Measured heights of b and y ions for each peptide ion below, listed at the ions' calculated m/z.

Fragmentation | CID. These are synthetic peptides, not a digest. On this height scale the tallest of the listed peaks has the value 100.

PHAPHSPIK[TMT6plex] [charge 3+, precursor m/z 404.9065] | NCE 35
[235.119 49] b2
[245.184 4] y2²⁺
[270.638 17] b5²⁺
[293.710 100] y3²⁺
[306.156 12] b3
[314.154 82] b6²⁺
[337.226 62] y4²⁺
[362.680 13] b7²⁺
[376.276 77] y1
[419.222 10] b8²⁺
[454.282 19] y6²⁺
[489.360 55] y2
[540.268 26] b5
[558.330 19] y8²⁺
[586.413 57] y3
[627.300 23] b6
[673.445 8] y4

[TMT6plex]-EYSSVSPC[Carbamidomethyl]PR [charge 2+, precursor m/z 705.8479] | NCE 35
[272.172 10] y2
[358.181 5] y6²⁺
[359.213 54] b1
[432.202 3] y3
[522.276 31] b2
[529.255 34] y4
[609.308 25] b3
[616.287 39] y5
[696.340 24] b4
[715.356 18] y6
[795.409 51] b5
[802.388 30] y7
[882.441 100] b6
[889.420 56] y8
[979.493 2] b7
[1052.483 86] y9
[1139.524 38] b8
[1236.577 7] b9

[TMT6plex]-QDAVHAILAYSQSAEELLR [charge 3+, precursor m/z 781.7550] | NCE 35
[288.203 4] y2
[330.190 2] y5²⁺
[358.229 2] b1
[390.714 27] b5²⁺
[401.287 6] y3
[409.224 1] y7²⁺
[426.232 56] b6²⁺
[473.256 12] b2
[482.774 66] b7²⁺
[530.330 21] y4
[539.316 58] b8²⁺
[544.293 5] b3
[574.835 100] b9²⁺
[598.301 10] y10²⁺
[633.820 4] y11²⁺
[643.361 15] b4
[656.367 39] b10²⁺
[659.372 15] y5
[690.362 7] y12²⁺
[699.883 42] b11²⁺
[730.409 23] y6
[746.904 19] y13²⁺
[763.912 55] b12²⁺
[807.428 20] b13²⁺
[817.441 19] y7
[842.946 8] b14²⁺
[851.457 8] b6
[900.486 5] y16²⁺
[907.468 26] b15²⁺
[936.005 4] y17²⁺
[945.500 17] y8
[964.541 3] b7
[971.989 20] b16²⁺
[993.518 6] y18²⁺
[1028.531 40] b17²⁺
[1032.532 29] y9
[1077.625 5] b8
[1085.073 23] b18²⁺
[1148.662 2] b9
[1195.595 25] y10
[1266.632 19] y11
[1311.726 4] b10
[1379.717 7] y12

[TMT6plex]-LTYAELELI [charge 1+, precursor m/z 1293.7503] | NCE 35
[444.302 3] b2
[607.365 7] b3
[678.402 12] b4
[807.445 35] b5
[920.529 32] b6
[1049.572 100] b7
[1162.656 85] b8

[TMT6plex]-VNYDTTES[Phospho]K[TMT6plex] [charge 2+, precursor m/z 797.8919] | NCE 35
[329.239 11] b1
[376.276 35] y1
[443.282 11] b2
[543.274 11] y2
[576.755 2] y7²⁺
[606.345 10] b3
[633.776 1] y8²⁺
[672.317 3] y3
[721.372 100] b4
[773.364 6] y4
[822.419 7] b5
[874.412 36] y5
[923.467 8] b6
[989.439 6] y6
[1052.510 27] b7
[1152.502 5] y7
[1266.545 10] y8

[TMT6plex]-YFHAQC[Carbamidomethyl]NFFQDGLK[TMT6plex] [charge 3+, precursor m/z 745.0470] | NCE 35
[331.208 1] y4²⁺
[339.184 4] b3²⁺
[374.703 1] b4²⁺
[376.276 35] y1
[393.234 1] b1
[438.732 12] b5²⁺
[489.360 10] y2
[518.747 7] b6²⁺
[540.302 7] b2
[542.305 3] y7²⁺
[546.381 49] y3
[575.769 23] b7²⁺
[649.303 100] b8²⁺
[661.408 45] y4
[677.361 20] b3
[722.837 35] b9²⁺
[748.398 6] b4
[778.890 7] y11²⁺
[786.866 45] b10²⁺
[789.467 32] y5
[844.380 30] b11²⁺
[847.420 3] y12²⁺
[872.891 16] b12²⁺
[876.457 10] b5
[920.954 3] y13²⁺
[929.433 32] b13²⁺
[936.535 33] y6
[1036.487 3] b6
[1083.604 7] y7
[1150.530 3] b7
[1197.646 3] y8
[1297.599 3] b8
[1357.677 3] y9
[1444.667 1] b9

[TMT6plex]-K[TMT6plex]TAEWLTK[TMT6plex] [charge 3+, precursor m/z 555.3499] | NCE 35
[294.218 4] b1²⁺
[344.742 9] b2²⁺
[376.276 19] y1
[380.260 21] b3²⁺
[444.781 100] b4²⁺
[453.268 1] y5²⁺
[477.323 47] y2
[488.787 2] y6²⁺
[537.821 43] b5²⁺
[539.311 2] y7²⁺
[587.428 2] b1
[590.407 29] y3
[594.363 47] b6²⁺
[644.887 9] b7²⁺
[688.476 2] b2
[759.513 2] b3
[776.487 28] y4
[888.555 6] b4
[905.529 7] y5
[976.567 3] y6
[1074.635 3] b5
[1077.614 2] y7
[1187.719 2] b6

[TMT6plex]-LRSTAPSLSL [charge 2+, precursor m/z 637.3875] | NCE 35
[219.134 9] y2
[332.218 2] y3
[343.254 4] b1
[379.740 6] b5²⁺
[419.250 2] y4
[428.266 12] b6²⁺
[471.782 79] b7²⁺
[499.355 11] b2
[516.303 26] y5
[528.324 71] b8²⁺
[571.840 100] b9²⁺
[586.387 2] b3
[587.340 7] y6
[687.435 6] b4
[688.388 3] y7
[758.472 44] b5
[931.521 6] y9
[942.557 26] b7
[1055.641 26] b8
[1142.673 4] b9

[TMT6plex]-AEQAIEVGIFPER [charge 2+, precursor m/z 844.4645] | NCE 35
[301.207 21] b1
[401.214 24] y3
[430.250 49] b2
[530.295 10] y9²⁺
[548.283 35] y4
[558.308 51] b3
[629.346 66] b4
[661.367 8] y5
[718.388 53] y6
[742.430 61] b5
[817.457 99] y7
[871.472 100] b6
[946.499 53] y8
[970.541 55] b7
[1027.562 55] b8
[1059.583 45] y9
[1130.620 48] y10
[1140.646 61] b9
[1258.679 50] y11
[1287.715 50] b10
[1387.722 40] y12
[1513.810 22] b12